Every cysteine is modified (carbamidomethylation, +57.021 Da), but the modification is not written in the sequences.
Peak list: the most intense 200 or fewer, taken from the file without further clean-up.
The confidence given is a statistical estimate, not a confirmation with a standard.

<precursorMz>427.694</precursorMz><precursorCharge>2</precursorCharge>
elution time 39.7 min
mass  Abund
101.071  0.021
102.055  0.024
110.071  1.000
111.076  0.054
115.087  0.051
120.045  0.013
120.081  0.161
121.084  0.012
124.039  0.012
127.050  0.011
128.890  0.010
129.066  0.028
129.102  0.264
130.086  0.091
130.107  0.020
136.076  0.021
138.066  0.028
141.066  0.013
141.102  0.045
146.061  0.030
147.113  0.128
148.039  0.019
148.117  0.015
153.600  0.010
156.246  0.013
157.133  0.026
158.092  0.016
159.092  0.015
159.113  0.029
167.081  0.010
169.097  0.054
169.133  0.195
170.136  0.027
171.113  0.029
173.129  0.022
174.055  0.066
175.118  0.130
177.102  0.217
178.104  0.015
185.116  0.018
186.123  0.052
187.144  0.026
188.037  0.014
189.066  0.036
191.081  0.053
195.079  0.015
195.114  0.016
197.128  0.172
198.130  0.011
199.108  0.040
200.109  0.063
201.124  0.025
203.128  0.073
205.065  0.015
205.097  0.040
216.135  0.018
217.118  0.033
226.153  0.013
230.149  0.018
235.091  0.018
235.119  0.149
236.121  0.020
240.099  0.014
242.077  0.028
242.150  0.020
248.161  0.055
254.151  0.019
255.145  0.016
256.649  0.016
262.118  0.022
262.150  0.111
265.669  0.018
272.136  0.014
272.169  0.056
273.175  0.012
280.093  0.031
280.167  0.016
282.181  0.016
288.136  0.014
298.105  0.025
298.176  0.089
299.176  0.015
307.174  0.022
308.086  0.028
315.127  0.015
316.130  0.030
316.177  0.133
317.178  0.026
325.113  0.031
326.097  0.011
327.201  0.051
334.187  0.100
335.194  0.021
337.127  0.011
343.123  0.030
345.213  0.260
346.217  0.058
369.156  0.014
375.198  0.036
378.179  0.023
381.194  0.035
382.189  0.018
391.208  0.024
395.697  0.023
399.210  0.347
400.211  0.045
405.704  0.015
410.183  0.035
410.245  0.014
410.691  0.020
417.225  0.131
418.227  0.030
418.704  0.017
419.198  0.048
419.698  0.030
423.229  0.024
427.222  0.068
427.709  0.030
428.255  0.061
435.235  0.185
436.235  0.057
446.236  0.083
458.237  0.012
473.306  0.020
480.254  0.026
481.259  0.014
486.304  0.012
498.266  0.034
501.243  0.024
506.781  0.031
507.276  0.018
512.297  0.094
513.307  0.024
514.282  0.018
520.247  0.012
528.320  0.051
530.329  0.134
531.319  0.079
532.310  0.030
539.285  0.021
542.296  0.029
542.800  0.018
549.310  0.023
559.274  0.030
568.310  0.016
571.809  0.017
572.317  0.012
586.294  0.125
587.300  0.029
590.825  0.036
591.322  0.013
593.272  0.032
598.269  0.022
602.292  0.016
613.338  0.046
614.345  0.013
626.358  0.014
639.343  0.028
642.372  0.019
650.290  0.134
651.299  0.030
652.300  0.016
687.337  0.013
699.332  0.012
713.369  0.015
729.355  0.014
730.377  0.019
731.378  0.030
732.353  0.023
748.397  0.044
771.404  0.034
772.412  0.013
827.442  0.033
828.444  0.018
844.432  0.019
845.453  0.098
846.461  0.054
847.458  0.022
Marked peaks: 175.118 [y1 +R]; 375.198 [y3 +AE]; 446.236 [y4 +A]; 593.272 [y5 +M[+15.9949]]; 650.290 [y6 +G]; 205.097 [b2 +GF]; 262.118 [b3 +G]; 158.092 [y1-NH3]; 288.136 [y5-H2O++]; 586.294 [y6-CH4SO]; 177.102 [a2]; 395.697 [prec-CH4SO++]; 102.055 [immonium E]; 120.081 [immonium F]; 121.084 [immonium F isotope]; 178.104 [a2 isotope]; 587.300 [y6-CH4SO isotope]; 651.299 [y6 isotope]; 652.300 [y6 2nd isotope]
Matches: {"GFGM[+15.9949]AAER": 0.90}
PTMs: oxidation on M4
Elemental formula: C35H55N11O12S
Monoisotopic mass: 853.3752 Da
Share of listed intensity explained: 14%
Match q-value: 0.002
Neutral mass: 853.373 Da
Order not fixed by the main ion series: G1-F2, A6-E7

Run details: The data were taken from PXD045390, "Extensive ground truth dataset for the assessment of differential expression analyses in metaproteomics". The peptides come from proteins digested with trypsin. Fragment spectra were generated by HCD and measured on Orbitrap Exploris 480.